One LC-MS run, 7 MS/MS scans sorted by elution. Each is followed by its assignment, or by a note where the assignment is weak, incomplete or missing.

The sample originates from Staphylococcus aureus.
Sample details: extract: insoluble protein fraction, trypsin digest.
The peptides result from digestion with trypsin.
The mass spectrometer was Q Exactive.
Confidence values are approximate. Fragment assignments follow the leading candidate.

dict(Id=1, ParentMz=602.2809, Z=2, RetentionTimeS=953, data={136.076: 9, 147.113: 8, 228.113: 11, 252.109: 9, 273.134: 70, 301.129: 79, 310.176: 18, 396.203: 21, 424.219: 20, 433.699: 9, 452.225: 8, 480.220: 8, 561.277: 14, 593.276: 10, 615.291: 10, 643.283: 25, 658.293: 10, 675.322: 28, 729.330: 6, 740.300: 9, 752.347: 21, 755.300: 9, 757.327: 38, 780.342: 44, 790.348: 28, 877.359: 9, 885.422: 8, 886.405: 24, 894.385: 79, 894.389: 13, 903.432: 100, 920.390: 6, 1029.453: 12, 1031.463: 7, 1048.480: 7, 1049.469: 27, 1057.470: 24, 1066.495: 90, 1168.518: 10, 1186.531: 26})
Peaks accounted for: 136.08 [imm. Y] | 147.11 [y1] | 252.11 [int. NH] | 273.13 [a2] | 301.13 [b2] | 310.18 [y2] | 396.20 [b3-18] | 424.22 [y3] | 452.23 [y7^2] | 480.22 [int. LDNH] | 561.28 [y4] | 593.28 [parent-18^2] | 615.29 [a5] | 643.28 [b5] | 658.29 [y5-17] | 675.32 [y5] | 752.35 [a6] | 780.34 [b6] | 790.35 [y6] | 877.36 [b7-17] | 885.42 [y7-18] | 886.41 [y7-17] | 894.39 [b7] | 903.43 [y7] | 1048.48 [y8-18] | 1049.47 [y8-17] | 1066.50 [y8]
Top hit: HYLDNHNYK
Match confidence: almost certain
Alternatives: -
Modifications: none; Calculated monoisotopic mass: 1202.5469 Da; Mass error: +0.3 ppm; From protein: Probable quinol oxidase subunit 1 (qoxB, Q99V37); Protein's organism: Staphylococcus aureus

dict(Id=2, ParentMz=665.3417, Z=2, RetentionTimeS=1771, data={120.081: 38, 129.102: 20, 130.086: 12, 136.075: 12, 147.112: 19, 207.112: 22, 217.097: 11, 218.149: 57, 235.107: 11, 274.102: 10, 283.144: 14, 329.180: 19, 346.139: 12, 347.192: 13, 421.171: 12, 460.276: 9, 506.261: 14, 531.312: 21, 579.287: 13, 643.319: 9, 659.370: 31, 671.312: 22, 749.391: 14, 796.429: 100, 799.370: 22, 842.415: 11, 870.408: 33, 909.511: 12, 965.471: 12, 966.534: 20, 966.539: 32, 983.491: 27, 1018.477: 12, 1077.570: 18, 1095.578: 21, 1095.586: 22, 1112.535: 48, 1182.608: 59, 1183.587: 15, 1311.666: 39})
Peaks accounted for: 120.08 [imm. F] | 129.10 [y1-18] | 130.09 [y1-17] | 147.11 [y1] | 207.11 [a2] | 217.10 [b2-18] | 218.15 [y2] | 235.11 [b2] | 274.10 [int. SEG] | 329.18 [y3-18] | 346.14 [b3-18] | 347.19 [y3] | 421.17 [b4] | 460.28 [y4] | 531.31 [y5] | 643.32 [a6] | 659.37 [y6] | 671.31 [b6] | 796.43 [y7] | 799.37 [b7] | 842.42 [a8] | 870.41 [b8] | 909.51 [y8] | 966.54 [y9] | 983.49 [b9] | 1077.57 [y10-18] | 1095.58 [y10] | 1112.54 [b10] | 1182.61 [y11]
Top hit: FSEGLHQAIEAK
Match confidence: almost certain
Alternatives: -
Modifications: none; Calculated monoisotopic mass: 1328.6725 Da; Mass error: -2.7 ppm; From protein: Protein translocase subunit SecA 1 (secA1, Q99VM2); Protein's organism: Staphylococcus aureus

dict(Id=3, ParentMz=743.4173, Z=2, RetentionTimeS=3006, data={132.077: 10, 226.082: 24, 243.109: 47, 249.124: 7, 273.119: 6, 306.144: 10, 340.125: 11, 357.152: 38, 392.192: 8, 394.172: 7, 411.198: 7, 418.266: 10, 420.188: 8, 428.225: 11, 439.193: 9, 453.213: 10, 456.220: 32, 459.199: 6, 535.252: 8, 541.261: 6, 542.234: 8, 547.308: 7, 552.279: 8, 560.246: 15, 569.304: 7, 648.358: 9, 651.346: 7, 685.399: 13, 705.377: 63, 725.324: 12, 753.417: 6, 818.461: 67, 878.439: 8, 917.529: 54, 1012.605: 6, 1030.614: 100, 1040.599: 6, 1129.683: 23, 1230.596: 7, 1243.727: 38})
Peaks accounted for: 226.08 [b2-17] | 243.11 [b2] | 340.13 [b3-17] | 357.15 [b3] | 418.27 [y4] | 428.23 [a4] | 439.19 [b4-17] | 456.22 [b4] | 547.31 [y5] | 552.28 [b5-17] | 569.30 [b5] | 648.36 [y6] | 651.35 [b6-17] | 705.38 [y7] | 818.46 [y8] | 917.53 [y9] | 1012.61 [y10-18] | 1030.61 [y10] | 1129.68 [y11] | 1243.73 [y12]
Top hit: NQNVLVLGTEGTIK
Match confidence: almost certain
Alternatives: -
Modifications: none; Calculated monoisotopic mass: 1484.8199 Da; Mass error: +0.1 ppm; From protein: Glutamate racemase (murI, P63637); Protein's organism: Staphylococcus aureus

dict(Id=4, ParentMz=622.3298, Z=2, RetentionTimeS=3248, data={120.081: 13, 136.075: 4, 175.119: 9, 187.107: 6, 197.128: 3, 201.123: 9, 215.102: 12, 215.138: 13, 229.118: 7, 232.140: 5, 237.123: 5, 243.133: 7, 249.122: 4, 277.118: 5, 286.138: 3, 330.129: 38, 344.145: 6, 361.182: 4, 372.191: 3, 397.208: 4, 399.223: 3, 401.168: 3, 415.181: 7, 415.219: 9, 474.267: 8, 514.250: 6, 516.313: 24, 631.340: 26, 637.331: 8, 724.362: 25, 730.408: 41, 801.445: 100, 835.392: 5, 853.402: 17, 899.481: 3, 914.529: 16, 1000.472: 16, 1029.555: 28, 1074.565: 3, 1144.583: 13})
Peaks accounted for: 175.12 [y1] | 187.11 [a2] | 201.12 [int. DI-28] | 215.10 [b2] | 229.12 [int. DI] | 286.14 [int. AVD] | 330.13 [b3] | 344.15 [int. DDI] | 399.22 [int. DIAV] | 415.18 [int. DDIA] | 514.25 [b5] | 516.31 [y4] | 631.34 [y5] | 730.41 [y6] | 801.45 [y7] | 914.53 [y8] | 1029.56 [y9] | 1144.58 [y10]
Top hit: VDDIAVDLVER
Match confidence: almost certain
Alternatives: -
Modifications: none; Calculated monoisotopic mass: 1242.6456 Da; Mass error: -0.4 ppm; From protein: Formate acetyltransferase (pflB, Q99WZ7); Protein's organism: Staphylococcus aureus

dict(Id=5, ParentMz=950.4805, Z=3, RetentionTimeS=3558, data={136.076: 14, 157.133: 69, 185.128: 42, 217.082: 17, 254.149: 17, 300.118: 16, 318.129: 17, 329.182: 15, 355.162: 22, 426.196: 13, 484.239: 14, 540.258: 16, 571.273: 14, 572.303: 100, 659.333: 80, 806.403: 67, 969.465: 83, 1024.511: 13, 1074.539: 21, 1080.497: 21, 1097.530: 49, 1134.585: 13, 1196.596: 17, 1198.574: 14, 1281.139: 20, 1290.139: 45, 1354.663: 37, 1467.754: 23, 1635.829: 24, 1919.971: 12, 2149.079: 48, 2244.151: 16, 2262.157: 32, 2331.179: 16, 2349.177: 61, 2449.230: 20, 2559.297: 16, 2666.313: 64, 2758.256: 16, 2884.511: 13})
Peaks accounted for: 136.08 [imm. Y] | 157.13 [a2] | 185.13 [b2] | 217.08 [int. SE] | 254.15 [b3-18] | 300.12 [int. SET-18] | 318.13 [int. SET] | 329.18 [y3-17] | 355.16 [int. PEQ] | 426.20 [int. PEQA] | 484.24 [b5-18] | 540.26 [y9-18^2] | 571.27 [b6-18] | 572.30 [y5] | 659.33 [y6] | 806.40 [y7] | 969.47 [y8] | 1074.54 [y19^2] | 1080.50 [y9-17] | 1097.53 [y9] | 1196.60 [y10] | 1281.14 [y23-17^2] | 1354.66 [y12] | 1467.75 [y13] | 1635.83 [b16-18] | 2331.18 [y21-17] | 2449.23 [y22]
Top hit: AISETSLTQTNHVLGTVQYFSPEQAK
Match confidence: about even
Alternatives: ALSETSLTQTNHVLGTVQYFSPEQAK (about even)
I/L variants: identical fragment masses.

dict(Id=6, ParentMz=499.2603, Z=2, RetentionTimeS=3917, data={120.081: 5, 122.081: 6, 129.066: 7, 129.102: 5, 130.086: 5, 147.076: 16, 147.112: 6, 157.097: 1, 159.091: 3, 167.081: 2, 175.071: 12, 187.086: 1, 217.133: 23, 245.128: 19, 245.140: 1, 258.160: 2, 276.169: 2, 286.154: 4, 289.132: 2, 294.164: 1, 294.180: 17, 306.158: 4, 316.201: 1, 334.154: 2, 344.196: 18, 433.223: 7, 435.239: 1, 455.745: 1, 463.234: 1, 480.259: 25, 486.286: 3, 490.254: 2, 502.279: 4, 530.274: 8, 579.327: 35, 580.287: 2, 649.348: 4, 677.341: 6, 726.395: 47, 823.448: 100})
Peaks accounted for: 120.08 [imm. F] | 129.10 [y1-18] | 130.09 [y1-17] | 147.08 [a2] | 147.11 [y1] | 159.09 [imm. W] | 175.07 [b2] | 217.13 [int. PF-28] | 245.13 [int. PF] | 258.16 [int. VW-28] | 276.17 [y2-18] | 286.15 [int. VW] | 294.18 [y2] | 306.16 [int. WF-28] | 334.15 [int. WF] | 344.20 [int. PFV] | 433.22 [int. FVW] | 455.75 [y7^2] | 463.23 [y3-17] | 480.26 [y3] | 490.25 [parent-18^2] | 530.27 [int. PFVW] | 579.33 [y4] | 580.29 [int. FVWF] | 677.34 [int. PFVWF] | 726.40 [y5] | 823.45 [y6]
Top hit: SSPFVWFK
Match confidence: almost certain
Alternatives: -
Modifications: none; Calculated monoisotopic mass: 996.5069 Da; Mass error: -0.9 ppm

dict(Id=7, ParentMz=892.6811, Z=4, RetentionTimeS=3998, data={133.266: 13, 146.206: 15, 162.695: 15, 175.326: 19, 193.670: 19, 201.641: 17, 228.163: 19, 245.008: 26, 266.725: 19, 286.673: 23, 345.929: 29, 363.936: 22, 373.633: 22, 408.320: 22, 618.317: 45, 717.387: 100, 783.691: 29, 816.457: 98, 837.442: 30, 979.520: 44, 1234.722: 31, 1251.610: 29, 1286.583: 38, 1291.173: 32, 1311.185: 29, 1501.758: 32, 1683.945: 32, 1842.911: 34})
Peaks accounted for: 618.32 [y6] | 717.39 [y7] | 816.46 [y8] | 979.52 [y9] | 1286.58 [b23-17^2]
Top hit: KVDLDTHAITDQIDYLTADEEDSYVVAQANSK
Match confidence: about even
Alternatives: -